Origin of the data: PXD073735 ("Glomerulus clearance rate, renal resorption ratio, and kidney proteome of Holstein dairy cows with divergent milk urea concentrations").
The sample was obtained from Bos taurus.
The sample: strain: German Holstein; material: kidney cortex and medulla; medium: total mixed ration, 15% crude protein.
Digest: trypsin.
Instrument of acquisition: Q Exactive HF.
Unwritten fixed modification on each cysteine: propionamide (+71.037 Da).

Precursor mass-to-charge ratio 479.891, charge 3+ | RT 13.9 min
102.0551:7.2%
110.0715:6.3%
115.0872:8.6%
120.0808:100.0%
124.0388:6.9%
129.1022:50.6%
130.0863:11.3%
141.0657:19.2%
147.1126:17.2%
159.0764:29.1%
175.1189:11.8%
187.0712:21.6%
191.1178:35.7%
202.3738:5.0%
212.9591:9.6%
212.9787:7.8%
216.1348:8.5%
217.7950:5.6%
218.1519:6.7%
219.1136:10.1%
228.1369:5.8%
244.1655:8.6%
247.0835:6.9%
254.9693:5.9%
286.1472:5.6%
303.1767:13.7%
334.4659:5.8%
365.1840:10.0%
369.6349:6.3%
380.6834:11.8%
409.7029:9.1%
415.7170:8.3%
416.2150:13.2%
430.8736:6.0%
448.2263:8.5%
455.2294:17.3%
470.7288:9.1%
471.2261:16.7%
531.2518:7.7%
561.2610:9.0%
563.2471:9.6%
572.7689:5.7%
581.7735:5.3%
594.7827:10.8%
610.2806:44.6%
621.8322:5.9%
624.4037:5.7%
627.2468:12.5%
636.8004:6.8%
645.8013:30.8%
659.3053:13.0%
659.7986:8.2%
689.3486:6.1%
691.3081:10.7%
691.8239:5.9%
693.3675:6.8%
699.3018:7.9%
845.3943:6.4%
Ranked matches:
1) FAGTDEQKEEQR [very strong, 99%]
Molecular formula: C59H92N18O24 | Calculated monoisotopic mass: 1436.6532 Da | Explained intensity: 39% | Backbone bonds with an ion: 8 of 11 | Source protein: Putative deoxyribonuclease TATDN3 (TATDN3, A1A4M4) | Residues: 116-127 | Measured neutral mass: 1436.651 Da | Residues whose order the peaks leave open: D5-Q7
Interpreted peaks:
120.0808  immonium F
610.2806  y_10^2
191.1178  a_2
645.8013  y_11^2
303.1767  y_2
175.1189  y_1
219.1136  b_2
561.2610  y_4
531.2518  y_8^2
102.0551  immonium E
636.8004  y_11-H2O^2
689.3486  y_5
572.7689  y_9-H2O^2
286.1472  y_2-NH3
581.7735  y_9^2